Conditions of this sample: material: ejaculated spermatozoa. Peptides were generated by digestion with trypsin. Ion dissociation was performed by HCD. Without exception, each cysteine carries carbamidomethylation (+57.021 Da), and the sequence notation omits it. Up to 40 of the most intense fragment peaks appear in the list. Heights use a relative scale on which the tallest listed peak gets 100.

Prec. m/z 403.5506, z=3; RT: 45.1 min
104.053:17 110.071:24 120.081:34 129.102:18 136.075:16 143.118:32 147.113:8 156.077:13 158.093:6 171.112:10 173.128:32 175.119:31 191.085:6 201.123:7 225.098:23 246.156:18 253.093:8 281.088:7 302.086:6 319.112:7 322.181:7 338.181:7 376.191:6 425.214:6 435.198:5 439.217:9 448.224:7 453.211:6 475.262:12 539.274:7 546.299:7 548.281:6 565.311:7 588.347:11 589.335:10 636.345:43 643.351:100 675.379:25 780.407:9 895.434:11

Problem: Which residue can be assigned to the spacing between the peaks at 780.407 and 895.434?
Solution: Taking the difference yields 115.027, in agreement with asparagine (N) with deamidation, residue mass 115.027.

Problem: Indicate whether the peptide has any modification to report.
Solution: Yes, this peptide carries deamidation on N4.

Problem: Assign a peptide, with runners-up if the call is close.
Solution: LSIN(deam)HPSQGVR, 0.99

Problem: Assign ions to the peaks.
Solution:
* 110.071 = imm(H)
* 158.093 = y1-NH3
* 173.128 = a2
* 175.119 = y1
* 201.123 = b2
* 225.098 = int(N(deam)H-CO)
* 253.093 = int(N(deam)H)
* 322.181 = y6++
* 439.217 = y8-H2O++
* 448.224 = y8++
* 453.211 = int(SIN(deam)H)
* 539.274 = y10-H2O++
* 546.299 = y5
* 548.281 = y10++
* 643.351 = y6
* 780.407 = y7
* 895.434 = y8